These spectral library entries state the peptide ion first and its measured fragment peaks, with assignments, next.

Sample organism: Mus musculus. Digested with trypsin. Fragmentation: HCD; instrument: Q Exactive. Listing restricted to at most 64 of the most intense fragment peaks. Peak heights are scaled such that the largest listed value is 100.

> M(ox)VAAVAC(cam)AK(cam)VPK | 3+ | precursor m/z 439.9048
[104.107,26]
[110.071,35]
[110.096,10]
[115.086,15]
[116.016,9]
[127.086,26]
[129.102,59] [y1-H2O]
[130.032,9]
[130.086,25] [y1-NH3]
[133.043,30] [immonium C(cam)]
[136.075,26]
[138.091,8]
[141.102,22]
[143.081,16]
[143.117,30]
[147.112,32] [y1]
[155.081,8]
[155.117,63]
[159.112,8]
[169.097,12]
[171.112,26]
[175.119,13]
[183.112,9] [b2-CH4SO]
[186.123,24]
[187.144,9]
[197.128,15]
[199.107,8]
[204.529,43]
[219.116,100] [a2]
[223.107,7]
[226.118,9]
[226.154,26] [y2-H2O]
[232.075,11]
[240.134,12]
[242.149,26] [int(VAA)]
[244.165,62] [y2]
[247.110,21] [b2]
[252.134,19]
[254.149,11] [b3-CH4SO]
[257.160,10]
[313.186,11] [int(AAVA)]
[318.147,15] [b3]
[325.186,13] [b4-CH4SO]
[343.233,14] [y3]
[351.202,12]
[356.228,17] [int(AK(cam)V)]
[380.213,15] [y6(2+)]
[389.185,9] [b4]
[415.731,27] [y7(2+)]
[417.191,12] [int(C(cam)AK(cam))]
[419.733,8]
[422.239,9]
[424.255,17] [b5-CH4SO]
[447.729,7]
[465.266,8] [y8(2+)]
[484.323,8]
[495.293,16] [b6-CH4SO]
[516.259,25] [int(C(cam)AK(cam)V)]
[528.349,14] [y4]
[559.301,7]
[587.296,36]
[599.387,26] [y5]
[759.416,25] [y6]
[830.454,34] [y7]
Probability correct: 0.90